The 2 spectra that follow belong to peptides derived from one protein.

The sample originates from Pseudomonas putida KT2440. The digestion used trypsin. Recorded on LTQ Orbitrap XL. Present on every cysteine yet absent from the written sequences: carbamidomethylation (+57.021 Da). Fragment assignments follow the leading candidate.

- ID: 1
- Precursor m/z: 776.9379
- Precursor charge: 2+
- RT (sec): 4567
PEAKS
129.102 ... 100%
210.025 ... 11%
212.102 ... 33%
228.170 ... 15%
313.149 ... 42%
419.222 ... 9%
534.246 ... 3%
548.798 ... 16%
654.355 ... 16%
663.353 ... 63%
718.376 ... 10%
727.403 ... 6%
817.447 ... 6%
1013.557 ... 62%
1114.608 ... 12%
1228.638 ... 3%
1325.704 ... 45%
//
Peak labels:
| m/z | ion |
|---|---|
| 129.102 | y1-H2O |
| 663.353 | y13²⁺ |
| 1013.557 | y10 |
| 1325.704 | y13 |
| 313.149 | PNT internal |
| 212.102 | PN internal |
| 548.798 | y11-H2O²⁺ |
| 654.355 | y13-H2O²⁺ |
| 228.170 | b2 |
| 1114.608 | y11 |
| 718.376 | y7 |
| 419.222 | y4 |
| 817.447 | y8 |
| 727.403 | y14²⁺ |
| 1228.638 | y12 |
| 534.246 | y5 |
Peptide: VKPNTPVVAIDTNGK (0.99)

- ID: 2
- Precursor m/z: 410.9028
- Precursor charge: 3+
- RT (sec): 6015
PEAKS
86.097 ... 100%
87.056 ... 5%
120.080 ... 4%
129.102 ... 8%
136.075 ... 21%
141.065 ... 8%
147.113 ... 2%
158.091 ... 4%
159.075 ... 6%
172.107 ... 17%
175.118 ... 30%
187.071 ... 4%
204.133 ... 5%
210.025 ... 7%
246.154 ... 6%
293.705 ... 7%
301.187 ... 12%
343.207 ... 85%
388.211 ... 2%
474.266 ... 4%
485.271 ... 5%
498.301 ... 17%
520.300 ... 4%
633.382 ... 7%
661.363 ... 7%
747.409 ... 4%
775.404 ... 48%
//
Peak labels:
| m/z | ion |
|---|---|
| 86.097 | imm. L/I |
| 343.207 | y3 |
| 775.404 | b6 |
| 175.118 | y1 |
| 136.075 | imm. Y |
| 498.301 | b4 |
| 172.107 | y3²⁺ |
| 661.363 | b5 |
| 246.154 | y2 |
| 87.056 | imm. N |
| 747.409 | a6 |
| 120.080 | b2-NH3²⁺ |
| 158.091 | y1-NH3 |
| 388.211 | b6²⁺ |
Peptide: VRLEYNIPAR (0.99)

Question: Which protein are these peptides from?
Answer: Large ribosomal subunit assembly factor BipA (typA, Q88CY5).

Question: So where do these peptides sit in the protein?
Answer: VKPNTPVVAIDTNGK (231-245), VRLEYNIPAR (437-446).

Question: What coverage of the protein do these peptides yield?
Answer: 25 of the 606 residues, or 4%.